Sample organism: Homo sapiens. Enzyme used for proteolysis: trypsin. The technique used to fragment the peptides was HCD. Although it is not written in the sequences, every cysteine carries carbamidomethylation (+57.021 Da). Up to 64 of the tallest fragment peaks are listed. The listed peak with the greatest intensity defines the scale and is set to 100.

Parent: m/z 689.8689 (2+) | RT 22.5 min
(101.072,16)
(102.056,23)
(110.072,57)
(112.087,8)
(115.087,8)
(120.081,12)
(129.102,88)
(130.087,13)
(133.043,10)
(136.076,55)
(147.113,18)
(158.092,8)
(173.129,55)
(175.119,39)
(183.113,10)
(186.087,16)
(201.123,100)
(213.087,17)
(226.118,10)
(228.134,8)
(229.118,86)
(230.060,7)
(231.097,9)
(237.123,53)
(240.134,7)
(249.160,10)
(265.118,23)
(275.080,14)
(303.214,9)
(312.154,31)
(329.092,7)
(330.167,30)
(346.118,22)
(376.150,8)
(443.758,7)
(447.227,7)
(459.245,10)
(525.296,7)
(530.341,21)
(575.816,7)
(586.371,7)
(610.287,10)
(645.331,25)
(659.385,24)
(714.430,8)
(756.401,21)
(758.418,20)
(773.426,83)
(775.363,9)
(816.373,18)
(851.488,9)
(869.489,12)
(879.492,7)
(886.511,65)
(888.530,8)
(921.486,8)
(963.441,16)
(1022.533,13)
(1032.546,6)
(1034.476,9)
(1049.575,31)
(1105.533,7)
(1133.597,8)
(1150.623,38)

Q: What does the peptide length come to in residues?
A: 11 residues long.

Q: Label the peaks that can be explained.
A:
mz,ion
147.113,y1 +K
303.214,y2 +R
530.341,y4 +NL
659.385,y5 +E
773.426,y6 +N
886.511,y7 +L
443.758,y7++
1049.575,y8 +Y
525.296,y8++
1150.623,y9 +T
575.816,y9++
229.118,b2 +VE
330.167,b3 +T
963.441,b8
129.102,y1-H2O
130.087,y1-NH3
756.401,y6-NH3
869.489,y7-NH3
1032.546,y8-NH3
1133.597,y9-NH3
312.154,b3-H2O
201.123,a2
213.087,internal-ET-H2O
228.134,internal-LN
231.097,internal-ET
237.123,internal-TY-CO
265.118,internal-TY
102.056,Imm-E
112.087,Imm-R-NH3
136.076,Imm-Y

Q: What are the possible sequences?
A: VETYLNENLRK (99%)

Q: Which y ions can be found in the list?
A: y1, y2, y4, y5, y6, y7, y8 and y9.

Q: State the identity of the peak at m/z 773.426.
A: m/z 773.426, ion y6, the last 6 residues (NENLRK), charge 1+.